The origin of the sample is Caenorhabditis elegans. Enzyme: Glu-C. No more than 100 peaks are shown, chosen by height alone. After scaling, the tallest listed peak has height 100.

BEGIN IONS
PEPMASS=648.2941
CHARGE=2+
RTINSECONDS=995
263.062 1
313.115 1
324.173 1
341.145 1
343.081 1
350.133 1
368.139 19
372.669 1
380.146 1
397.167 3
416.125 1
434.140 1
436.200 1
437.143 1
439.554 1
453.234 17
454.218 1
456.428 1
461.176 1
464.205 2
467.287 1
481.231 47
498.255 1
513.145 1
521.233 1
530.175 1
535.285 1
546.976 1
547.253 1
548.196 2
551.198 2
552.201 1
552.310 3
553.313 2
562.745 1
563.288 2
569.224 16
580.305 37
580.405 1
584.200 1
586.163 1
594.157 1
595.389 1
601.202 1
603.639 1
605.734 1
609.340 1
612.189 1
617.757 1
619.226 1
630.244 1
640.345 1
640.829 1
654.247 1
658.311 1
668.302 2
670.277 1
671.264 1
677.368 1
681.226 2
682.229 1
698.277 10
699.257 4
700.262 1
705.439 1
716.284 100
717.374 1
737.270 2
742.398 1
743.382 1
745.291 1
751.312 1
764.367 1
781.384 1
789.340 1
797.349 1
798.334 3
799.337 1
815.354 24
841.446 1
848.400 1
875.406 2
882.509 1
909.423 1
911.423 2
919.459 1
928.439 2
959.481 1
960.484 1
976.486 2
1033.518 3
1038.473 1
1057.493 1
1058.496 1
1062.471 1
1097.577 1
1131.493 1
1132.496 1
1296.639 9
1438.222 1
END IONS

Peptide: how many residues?
12 residues.

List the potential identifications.
(pyro)-QQQIVPANNGDE
Estimated probability: 0.99

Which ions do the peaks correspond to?
548.20 y_5; 563.29 b_5-NH3; 580.31 b_5; 619.23 y_6; 677.37 b_6; 698.28 y_7-H2O; 699.26 y_7-NH3; 700.26 y_7-NH3 13C; 716.28 y_7; 797.35 y_8-H2O; 798.33 y_8-NH3; 799.34 y_8-NH3 13C; 815.35 y_8; 911.42 y_9-NH3; 928.44 y_9; 976.49 b_9; 1033.52 b_10; 1038.47 y_10-H2O; 1131.49 b_11-NH3; 1132.50 b_11-NH3 13C

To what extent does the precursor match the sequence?
The m/z should be 648.2968 in theory, so the error is -4.1 ppm.

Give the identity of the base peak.
m/z 716.284 is identified as y_7, representing the last 7 residues (PANNGDE), charge 1+.